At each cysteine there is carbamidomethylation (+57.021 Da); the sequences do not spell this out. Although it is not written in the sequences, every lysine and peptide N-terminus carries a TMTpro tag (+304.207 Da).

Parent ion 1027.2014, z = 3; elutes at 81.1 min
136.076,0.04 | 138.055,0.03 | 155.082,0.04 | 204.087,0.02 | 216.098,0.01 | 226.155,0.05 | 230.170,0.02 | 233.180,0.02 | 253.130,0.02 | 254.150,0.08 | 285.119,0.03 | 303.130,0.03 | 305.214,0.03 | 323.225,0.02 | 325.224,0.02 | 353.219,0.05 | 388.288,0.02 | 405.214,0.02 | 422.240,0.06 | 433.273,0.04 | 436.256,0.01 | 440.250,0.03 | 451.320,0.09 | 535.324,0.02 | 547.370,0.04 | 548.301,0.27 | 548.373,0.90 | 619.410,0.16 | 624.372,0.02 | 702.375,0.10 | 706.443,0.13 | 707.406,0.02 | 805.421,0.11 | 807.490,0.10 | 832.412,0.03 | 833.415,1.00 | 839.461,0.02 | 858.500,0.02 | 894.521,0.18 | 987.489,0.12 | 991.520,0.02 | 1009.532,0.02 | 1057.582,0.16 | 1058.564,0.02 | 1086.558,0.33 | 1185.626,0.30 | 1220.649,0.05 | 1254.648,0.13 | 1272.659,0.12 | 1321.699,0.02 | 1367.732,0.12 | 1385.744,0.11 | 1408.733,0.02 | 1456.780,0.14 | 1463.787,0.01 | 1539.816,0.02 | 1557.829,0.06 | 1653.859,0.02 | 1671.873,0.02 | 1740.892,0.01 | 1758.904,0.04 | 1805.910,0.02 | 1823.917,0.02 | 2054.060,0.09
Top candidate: QDPGMPGVVSLATNSTYYSTSAPK - 0.99
Elemental formula: C123[13C]14H217N29[15N]4O44S
Theoretical neutral mass: 3078.5829 Da
Mass error: -0.2 ppm
Share of listed intensity explained: 89%
Bonds covered: 21 of 23
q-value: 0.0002
Species: Rattus norvegicus
Observed mass: 3078.582 Da
Order not fixed by the main ion series: P3-G4, P6-G7
Assignments:
136.076,0.04 "imm(Y)" | 138.055,0.03 "unassigned" | 155.082,0.04 "PG internal" | 204.087,0.02 "unassigned" | 216.098,0.01 "TN internal" | 226.155,0.05 "unassigned" | 230.170,0.02 "unassigned" | 233.180,0.02 "unassigned" | 253.130,0.02 "unassigned" | 254.150,0.08 "PGV internal" | 285.119,0.03 "TNS-H2O internal" | 303.130,0.03 "TNS internal" | 305.214,0.03 "tag ion" | 323.225,0.02 "unassigned" | 325.224,0.02 "unassigned" | 353.219,0.05 "PGVV internal" | 388.288,0.02 "unassigned" | 405.214,0.02 "unassigned" | 422.240,0.06 "unassigned" | 433.273,0.04 "b1" | 436.256,0.01 "unassigned" | 440.250,0.03 "PGVVS internal" | 451.320,0.09 "y1" | 535.324,0.02 "unassigned" | 547.370,0.04 "unassigned" | 548.301,0.27 "b2" | 548.373,0.90 "y2" | 619.410,0.16 "y3" | 624.372,0.02 "unassigned" | 702.375,0.10 "b4" | 706.443,0.13 "y4" | 707.406,0.02 "unassigned" | 805.421,0.11 "a5" | 807.490,0.10 "y5" | 832.412,0.03 "unassigned" | 833.415,1.00 "b5" | 839.461,0.02 "unassigned" | 858.500,0.02 "unassigned" | 894.521,0.18 "y6" | 987.489,0.12 "b7" | 991.520,0.02 "unassigned" | 1009.532,0.02 "unassigned" | 1057.582,0.16 "y7" | 1058.564,0.02 "a8" | 1086.558,0.33 "b8" | 1185.626,0.30 "b9" | 1220.649,0.05 "y8" | 1254.648,0.13 "b10-H2O" | 1272.659,0.12 "b10" | 1321.699,0.02 "y9" | 1367.732,0.12 "b11-H2O" | 1385.744,0.11 "b11" | 1408.733,0.02 "y10" | 1456.780,0.14 "b12" | 1463.787,0.01 "unassigned" | 1539.816,0.02 "b13-H2O" | 1557.829,0.06 "b13" | 1653.859,0.02 "b14-H2O" | 1671.873,0.02 "b14" | 1740.892,0.01 "b15-H2O" | 1758.904,0.04 "b15" | 1805.910,0.02 "unassigned" | 1823.917,0.02 "unassigned" | 2054.060,0.09 "unassigned"

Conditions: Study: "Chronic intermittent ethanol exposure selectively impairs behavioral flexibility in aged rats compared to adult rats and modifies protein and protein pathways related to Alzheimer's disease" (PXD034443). Species: Rattus norvegicus. Experimental condition: material: hippocampus; time: aged (70 weeks old at start); tmt mix: ethanol gavage and water gavage rats; fraction: 6. The digest was prepared with trypsin. Recorded on Q Exactive HF.